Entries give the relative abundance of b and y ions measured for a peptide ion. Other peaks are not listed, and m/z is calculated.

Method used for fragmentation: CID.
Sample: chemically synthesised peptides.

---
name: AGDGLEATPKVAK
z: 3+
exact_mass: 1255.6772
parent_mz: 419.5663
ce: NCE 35
m_z: [129.066, 244.093, 271.687, 301.114, 322.211, 357.729, 422.250, 478.792, 507.303, 542.366, 543.241, 555.793, 564.817, 593.327, 614.278, 643.414, 714.451, 843.493]
intensity: [90, 90, 30, 30, 30, 80, 20, 100, 400, 50, 30, 100, 950, 1000, 10, 20, 20, 10]
ann: ["b2", "b3", "y5(2+)", "b4", "y6(2+)", "y7(2+)", "y8(2+)", "y9(2+)", "y10(2+)", "y5", "b6", "b12(2+)", "y11(2+)", "y12(2+)", "b7", "y6", "y7", "y8"]

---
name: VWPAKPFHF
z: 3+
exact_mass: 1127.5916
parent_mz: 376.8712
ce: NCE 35
m_z: [286.155, 340.200, 422.229, 515.269, 547.266]
intensity: [190, 20, 1000, 20, 10]
ann: ["b2", "b6(2+)", "y7(2+)", "y8(2+)", "y4"]

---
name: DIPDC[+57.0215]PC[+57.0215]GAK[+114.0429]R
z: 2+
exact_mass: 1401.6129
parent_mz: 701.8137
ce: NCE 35
m_z: [481.718, 545.315, 587.758, 601.229, 644.300, 802.399, 962.430, 1174.509]
intensity: [40, 10, 1000, 20, 50, 50, 20, 20]
ann: ["y7(2+)", "y4", "y9(2+)", "b5", "y10(2+)", "y6", "y7", "y9"]

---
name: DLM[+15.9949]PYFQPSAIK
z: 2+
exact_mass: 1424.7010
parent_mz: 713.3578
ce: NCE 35
m_z: [376.154, 515.319, 525.785, 599.302, 636.270, 643.377, 655.844, 783.338, 790.446, 911.397, 1050.562, 1166.519, 1197.597, 1279.603]
intensity: [180, 110, 30, 410, 30, 70, 20, 60, 50, 80, 1000, 20, 10, 40]
ann: ["b3", "y5", "y9(2+)", "y10(2+)", "b5", "y6", "y11(2+)", "b6", "y7", "b7", "y9", "b10", "y10", "b11"]